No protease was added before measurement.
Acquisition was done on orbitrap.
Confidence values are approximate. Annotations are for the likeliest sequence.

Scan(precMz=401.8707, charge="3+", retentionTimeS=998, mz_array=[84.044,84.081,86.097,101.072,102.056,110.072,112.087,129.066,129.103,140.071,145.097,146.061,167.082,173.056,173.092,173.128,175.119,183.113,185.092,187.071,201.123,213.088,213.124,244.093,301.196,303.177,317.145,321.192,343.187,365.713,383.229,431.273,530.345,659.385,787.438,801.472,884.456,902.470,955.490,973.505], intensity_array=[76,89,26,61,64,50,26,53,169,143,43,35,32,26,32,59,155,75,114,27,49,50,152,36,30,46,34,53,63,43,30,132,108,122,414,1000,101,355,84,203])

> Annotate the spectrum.
y1 (175.12), y2 (303.18), y3 (431.27), y4 (530.35), y5 (659.39), y6 2+ (365.71), y7 (787.44), y8 (902.47), y9 (973.51), y5-H2O 2+ (321.19), y8-H2O (884.46), y9-H2O (955.49), b2-H2O (213.09), a1 (102.06), internal GA (129.07), internal TA-CO (145.10), internal DG (173.06), internal TA (173.09), internal AD (187.07), internal ADG (244.09), imm E-H2O (84.04), imm K-NH3 (84.08), imm Q (101.07), imm R-NH3 (112.09)

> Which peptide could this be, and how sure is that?
ETADGAEVKQR
How sure: firm